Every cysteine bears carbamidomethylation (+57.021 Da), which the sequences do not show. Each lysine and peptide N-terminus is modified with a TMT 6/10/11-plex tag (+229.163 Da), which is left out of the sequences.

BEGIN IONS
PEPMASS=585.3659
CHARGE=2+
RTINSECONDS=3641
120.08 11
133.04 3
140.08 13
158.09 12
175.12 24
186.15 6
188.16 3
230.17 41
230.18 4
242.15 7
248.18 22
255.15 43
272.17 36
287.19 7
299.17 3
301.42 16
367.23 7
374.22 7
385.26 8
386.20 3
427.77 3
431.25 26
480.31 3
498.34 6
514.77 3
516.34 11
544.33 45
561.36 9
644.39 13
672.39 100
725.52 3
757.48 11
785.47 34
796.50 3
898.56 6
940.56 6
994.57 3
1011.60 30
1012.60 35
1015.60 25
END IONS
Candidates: {"GSGLQLLPR": 0.99}
Chemical formula: C49[13C]4H93N14[15N]O14
Precursor error: +3.5 ppm
Matched intensity: 68%
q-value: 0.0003
From protein: F-box only protein 10 (Fbxo10, Q7TQF2)
Position in protein: 820-828
Taxon: Mus musculus
Observed mass: 1168.717 Da
Stretches of unproven order: none
Marked peaks: 672.39 is b5, 544.33 is b4, 255.15 is y2-NH3, 230.17 is tag ion, 272.17 is y2, 785.47 is b6, 431.25 is b3, 175.12 is y1, 644.39 is a5, 158.09 is y1-NH3, 516.34 is a4, 757.48 is a6, 385.26 is y3, 242.15 is int(LQ), 374.22 is b2, 287.19 is b1, 498.34 is y4, 898.56 is b7, 386.20 is int(SGLQ), 796.50 is y7, 299.17 is int(GLQ)

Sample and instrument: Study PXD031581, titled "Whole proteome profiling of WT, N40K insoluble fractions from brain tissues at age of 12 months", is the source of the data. Biological source: Mus musculus. Conditions of this sample: run type: fraction series; material: hippocampus; time: 12 months of age; extract: RIPA-insoluble fraction (8 M urea, 2% SDS); tmt mix: wild type and N40K transgenic; fraction: 15. The proteins had been digested by trypsin. Measured on Q Exactive HF (HCD).